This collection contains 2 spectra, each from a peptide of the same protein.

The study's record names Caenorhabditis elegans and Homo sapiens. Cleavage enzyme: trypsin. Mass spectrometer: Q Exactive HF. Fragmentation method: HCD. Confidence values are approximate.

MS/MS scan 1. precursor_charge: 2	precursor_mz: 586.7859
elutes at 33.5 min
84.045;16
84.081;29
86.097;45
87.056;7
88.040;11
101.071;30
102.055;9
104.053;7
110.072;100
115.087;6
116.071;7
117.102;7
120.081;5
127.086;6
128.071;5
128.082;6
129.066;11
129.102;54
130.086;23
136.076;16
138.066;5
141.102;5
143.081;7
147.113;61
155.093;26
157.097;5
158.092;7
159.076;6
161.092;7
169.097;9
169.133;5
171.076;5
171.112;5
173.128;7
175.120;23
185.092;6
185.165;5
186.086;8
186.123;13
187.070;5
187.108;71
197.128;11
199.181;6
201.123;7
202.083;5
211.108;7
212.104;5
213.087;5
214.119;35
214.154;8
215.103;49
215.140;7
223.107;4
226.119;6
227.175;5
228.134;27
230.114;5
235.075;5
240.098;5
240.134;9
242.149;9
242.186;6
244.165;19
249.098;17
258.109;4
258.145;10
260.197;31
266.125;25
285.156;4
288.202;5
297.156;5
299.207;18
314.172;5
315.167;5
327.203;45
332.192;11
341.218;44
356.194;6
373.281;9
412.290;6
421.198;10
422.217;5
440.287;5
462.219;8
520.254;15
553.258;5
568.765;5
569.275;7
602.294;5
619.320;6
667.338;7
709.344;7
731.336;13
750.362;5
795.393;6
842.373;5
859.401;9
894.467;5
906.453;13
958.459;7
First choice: DVVQEM(ox)NPPK (0.99)
Peak annotations:
187.108  a2
147.113  y1
129.102  y1-H2O
215.103  b2
327.203  VVQ internal
341.218  y3
101.071  imm(Q)
84.081  imm(K-NH3)
130.086  y1-NH3
244.165  y2
84.045  imm(E-H2O)
731.336  y6
88.040  a1
421.198  y7-H2O++
102.055  imm(E)
859.401  y7
87.056  imm(N)
104.053  imm(M)
667.338  y6-CH4SO
958.459  y8
842.373  y7-NH3
602.294  y5
553.258  b5-H2O
314.172  b3
894.467  y8-CH4SO

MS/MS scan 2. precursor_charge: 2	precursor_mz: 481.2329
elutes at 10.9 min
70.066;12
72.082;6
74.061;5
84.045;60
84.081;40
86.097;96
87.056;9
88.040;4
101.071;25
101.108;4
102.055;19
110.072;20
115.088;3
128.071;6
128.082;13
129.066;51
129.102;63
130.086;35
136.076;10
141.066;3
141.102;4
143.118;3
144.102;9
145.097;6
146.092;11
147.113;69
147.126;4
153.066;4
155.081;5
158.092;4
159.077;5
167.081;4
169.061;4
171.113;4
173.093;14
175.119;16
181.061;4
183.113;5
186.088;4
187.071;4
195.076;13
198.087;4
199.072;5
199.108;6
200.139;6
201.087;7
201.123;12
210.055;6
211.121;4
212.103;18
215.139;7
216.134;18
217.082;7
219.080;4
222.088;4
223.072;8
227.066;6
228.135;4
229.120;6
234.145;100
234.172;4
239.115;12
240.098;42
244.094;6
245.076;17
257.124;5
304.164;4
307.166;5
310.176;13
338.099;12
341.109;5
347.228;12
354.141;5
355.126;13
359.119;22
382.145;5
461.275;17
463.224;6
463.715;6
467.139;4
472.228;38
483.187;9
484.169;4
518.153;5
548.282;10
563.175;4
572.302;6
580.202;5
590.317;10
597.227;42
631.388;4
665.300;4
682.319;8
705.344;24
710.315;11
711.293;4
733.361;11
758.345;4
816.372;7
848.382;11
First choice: QQDENISK (0.99)
Peak annotations:
234.145  y2
86.097  imm(L/I)
147.113  y1
129.102  y1-H2O
84.045  imm(E-H2O)
597.227  b5-H2O
240.098  b2-NH3
84.081  imm(K-NH3)
472.228  p-H2O++
130.086  y1-NH3
101.071  a1
705.344  y6
359.119  DEN internal
102.055  imm(E)
216.134  y2-H2O
461.275  y4
245.076  DE internal
355.126  b3-NH3
201.123  IS internal
347.228  y3
239.115  b2-H2O
710.315  b6-H2O
590.317  y5
483.187  b4-H2O
87.056  imm(N)
816.372  y7-NH3
217.082  DE-CO internal
572.302  y5-H2O
244.094  QD internal
200.139  NI-CO internal
227.066  DE-H2O internal
183.113  IS-H2O internal
257.124  b2
341.109  DEN-H2O internal
354.141  b3-H2O
711.293  b6-NH3
101.108  imm(K)
228.135  NI internal
88.040  imm(D)
484.169  b4-NH3

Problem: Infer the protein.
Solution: Myosin-2 (myo-2, P12845, Caenorhabditis elegans).